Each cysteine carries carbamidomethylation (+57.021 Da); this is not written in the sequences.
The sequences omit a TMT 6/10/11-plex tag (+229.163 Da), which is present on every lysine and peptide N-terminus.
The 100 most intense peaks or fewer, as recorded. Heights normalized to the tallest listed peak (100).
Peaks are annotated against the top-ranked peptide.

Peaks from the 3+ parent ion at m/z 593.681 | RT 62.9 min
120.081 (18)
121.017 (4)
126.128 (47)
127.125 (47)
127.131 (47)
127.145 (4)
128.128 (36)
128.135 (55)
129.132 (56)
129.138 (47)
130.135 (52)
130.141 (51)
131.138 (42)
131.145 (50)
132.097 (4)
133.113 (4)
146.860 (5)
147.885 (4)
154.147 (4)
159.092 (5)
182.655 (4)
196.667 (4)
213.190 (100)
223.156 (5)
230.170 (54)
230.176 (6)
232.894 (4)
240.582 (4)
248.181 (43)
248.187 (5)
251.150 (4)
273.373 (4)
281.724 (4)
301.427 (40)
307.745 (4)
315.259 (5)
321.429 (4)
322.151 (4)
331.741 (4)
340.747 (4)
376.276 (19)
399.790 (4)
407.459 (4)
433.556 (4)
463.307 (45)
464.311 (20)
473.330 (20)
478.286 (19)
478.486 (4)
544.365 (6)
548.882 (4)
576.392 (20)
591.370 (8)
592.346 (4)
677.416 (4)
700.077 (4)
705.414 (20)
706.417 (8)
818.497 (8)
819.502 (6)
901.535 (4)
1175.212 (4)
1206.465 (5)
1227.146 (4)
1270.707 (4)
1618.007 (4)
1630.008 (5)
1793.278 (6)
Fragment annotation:
  120.081 immonium F
  126.128 reporter ion
  127.125 reporter ion
  127.131 reporter ion
  128.128 reporter ion
  128.135 reporter ion
  129.132 reporter ion
  129.138 reporter ion
  130.135 reporter ion
  130.141 reporter ion
  131.138 reporter ion
  131.145 reporter ion
  230.170 cleaved tag
  376.276 y1
  463.307 y2
  464.311 y2 13C
  478.286 b2
  576.392 y3
  591.370 b3
  677.416 a4
  705.414 b4
  706.417 b4 13C
  818.497 b5
  819.502 b5 13C
  901.535 b6-64
Assignment: TFINLM[Oxidation]THISK (confidence 99%)
Modifications: oxidation on M6 | Elemental formula: C75[13C]8H137N17[15N]2O21S | Theoretical neutral mass: 1778.0166 Da | Explained intensity: 68% | Protein: V-type proton ATPase subunit H (Atp6v1h, Q8BVE3) | Residues: 76-86 | Organism: Mus musculus | Precursor neutral mass: 1778.021 Da | Order not fixed by the main ion series: T1-F2, M6-H8

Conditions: Sample organism: Mus musculus. Experimental condition: run type: fraction series; material: hippocampus; time: 12 months of age; extract: RIPA-insoluble fraction (8 M urea, 2% SDS); tmt mix: wild type and N40K transgenic; fraction: 35. The sample was digested using trypsin. The peptide ions were fragmented by HCD; the mass spectrometer was Q Exactive HF.